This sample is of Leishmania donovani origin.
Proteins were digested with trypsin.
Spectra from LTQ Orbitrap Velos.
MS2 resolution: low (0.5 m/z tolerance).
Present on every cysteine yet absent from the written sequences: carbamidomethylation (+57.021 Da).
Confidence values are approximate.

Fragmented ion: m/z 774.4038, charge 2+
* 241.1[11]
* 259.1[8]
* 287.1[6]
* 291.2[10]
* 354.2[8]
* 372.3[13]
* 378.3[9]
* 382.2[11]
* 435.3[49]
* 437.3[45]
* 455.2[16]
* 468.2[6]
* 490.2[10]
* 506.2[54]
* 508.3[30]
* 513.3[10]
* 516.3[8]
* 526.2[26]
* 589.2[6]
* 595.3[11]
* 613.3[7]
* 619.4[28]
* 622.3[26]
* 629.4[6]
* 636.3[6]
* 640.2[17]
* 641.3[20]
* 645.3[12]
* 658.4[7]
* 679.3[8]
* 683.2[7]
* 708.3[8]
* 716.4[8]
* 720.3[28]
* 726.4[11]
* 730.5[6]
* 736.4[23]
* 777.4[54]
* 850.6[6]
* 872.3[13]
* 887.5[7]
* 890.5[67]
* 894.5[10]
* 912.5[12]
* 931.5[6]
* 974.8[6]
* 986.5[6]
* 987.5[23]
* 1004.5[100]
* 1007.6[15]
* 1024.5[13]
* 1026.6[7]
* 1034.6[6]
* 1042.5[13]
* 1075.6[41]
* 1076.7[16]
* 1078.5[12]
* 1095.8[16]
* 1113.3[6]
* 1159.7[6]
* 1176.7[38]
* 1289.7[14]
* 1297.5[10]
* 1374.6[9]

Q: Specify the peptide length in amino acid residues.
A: Length: 16 residues.

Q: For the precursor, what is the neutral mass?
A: First m/z − 1.00728, then × 2: 1546.793 Da.

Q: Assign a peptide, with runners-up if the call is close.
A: EELTANLGTIAGSGSK 0.99

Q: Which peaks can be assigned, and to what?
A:
b2-H2O 241.1
b2 259.1
y3 291.2
b3-H2O 354.2
b3 372.3
y4 378.3
y5 435.3
b4-H2O 455.2
y6 506.2
a5 516.3
b5-H2O 526.2
y7 619.4
y14-H2O²⁺ 636.3
b6-H2O 640.2
b6-NH3 641.3
y14²⁺ 645.3
b6 658.4
y8 720.3
y9 777.4
y10 890.5
b9-NH3 912.5
y11-H2O 986.5
y11-NH3 987.5
y11 1004.5
b10-H2O 1024.5
b10 1042.5
y12 1075.6
y12 iso1 1076.7
y13-NH3 1159.7
y13 1176.7
y14 1289.7

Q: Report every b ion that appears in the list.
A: b2, b3, b6 and b10.

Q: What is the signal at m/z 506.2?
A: m/z 506.2, ion y6, the last 6 residues (AGSGSK), charge 1+.

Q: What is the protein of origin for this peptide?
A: Hsp90 family protein (CGC20_10195, A0A504Y0E0), residues 197 to 212; it is shared, with other genes numbering 2.